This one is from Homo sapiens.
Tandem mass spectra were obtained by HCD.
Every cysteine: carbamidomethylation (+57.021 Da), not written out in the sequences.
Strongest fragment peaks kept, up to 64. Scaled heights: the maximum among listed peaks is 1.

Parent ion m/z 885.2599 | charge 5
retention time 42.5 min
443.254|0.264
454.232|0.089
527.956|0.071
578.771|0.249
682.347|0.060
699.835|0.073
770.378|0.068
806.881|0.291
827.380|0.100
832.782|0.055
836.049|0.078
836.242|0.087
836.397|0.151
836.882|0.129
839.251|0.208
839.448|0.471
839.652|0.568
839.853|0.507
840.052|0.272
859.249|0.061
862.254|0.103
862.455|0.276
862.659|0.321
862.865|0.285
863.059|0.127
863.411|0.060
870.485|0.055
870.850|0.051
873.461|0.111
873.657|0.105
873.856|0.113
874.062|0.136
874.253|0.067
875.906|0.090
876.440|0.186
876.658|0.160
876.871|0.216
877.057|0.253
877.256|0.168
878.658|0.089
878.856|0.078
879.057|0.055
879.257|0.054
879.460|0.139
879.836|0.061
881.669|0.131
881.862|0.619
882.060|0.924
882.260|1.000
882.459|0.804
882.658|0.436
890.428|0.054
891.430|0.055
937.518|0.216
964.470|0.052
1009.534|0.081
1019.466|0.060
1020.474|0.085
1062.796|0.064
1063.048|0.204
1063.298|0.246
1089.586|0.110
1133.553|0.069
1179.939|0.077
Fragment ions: 443.254 [y8++], 527.956 [y14+++], 578.771 [b10++], 699.835 [b12++], 770.378 [b7], 806.881 [b14++], 839.251 [y37^5], 839.448 [y37^5 isotope], 839.652 [y37^5 2nd isotope], 839.853 [y37^5 3rd isotope], 862.254 [y38^5], 862.455 [y38^5 isotope], 862.659 [y38^5 2nd isotope], 862.865 [y38^5 3rd isotope], 881.862 [precursor-NH3^5], 882.060 [precursor-NH3^5 isotope], 882.260 [precursor-NH3^5 2nd isotope], 882.459 [precursor-NH3^5 3rd isotope], 937.518 [y25+++], 964.470 [b17++], 1089.586 [y29+++], 1179.939 [b31+++]
Best hit: DDANVVRDRDLEVDTTLKSLSQQIENIRSPEGSRKNPAR (low)